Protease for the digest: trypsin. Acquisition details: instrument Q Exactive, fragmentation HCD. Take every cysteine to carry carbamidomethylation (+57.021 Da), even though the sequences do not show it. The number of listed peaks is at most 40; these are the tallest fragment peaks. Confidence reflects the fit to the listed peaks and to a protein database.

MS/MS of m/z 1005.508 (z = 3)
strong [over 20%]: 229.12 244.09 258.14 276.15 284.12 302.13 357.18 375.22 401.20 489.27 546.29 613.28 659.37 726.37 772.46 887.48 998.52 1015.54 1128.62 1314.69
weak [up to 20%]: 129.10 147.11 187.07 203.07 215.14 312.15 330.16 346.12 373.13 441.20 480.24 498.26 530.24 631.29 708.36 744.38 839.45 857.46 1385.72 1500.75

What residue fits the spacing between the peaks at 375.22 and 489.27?
The match is asparagine (N): gap 114.05, residue mass 114.04.

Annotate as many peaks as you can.
y1 (147.11), y2 (276.15), y3 (375.22), y4 (489.27), y5 (546.29), y6 (659.37), y7 (772.46), y8 (887.48), y9 (1015.54), y10 (1128.62), y12 (1314.69), y13 (1385.72), y14 (1500.75), b2 (203.07), b3 (302.13), b4 (401.20), b5 (530.24), b6 (631.29), b7 (744.38), b8 (857.46), y1-H2O (129.10), y2-H2O (258.14), y9-NH3 (998.52), b3-H2O (284.12), b6-H2O (613.28), b7-H2O (726.37), b8-H2O (839.45), DA internal (187.07), TL internal (215.14), VE internal (229.12), QD internal (244.09), VET-H2O internal (312.15), VET internal (330.16), DET internal (346.12), IQD internal (357.18), QDE internal (373.13)

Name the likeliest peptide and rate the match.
{"DSVVETLLAQDETLDAGEIQDILGNVEK": 0.99}

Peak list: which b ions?
b2, b3, b4, b5, b6, b7 and b8.

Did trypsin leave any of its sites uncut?
Missed cleavages: none.

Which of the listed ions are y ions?
y1, y2, y3, y4, y5, y6, y7, y8, y9, y10, y12, y13 and y14.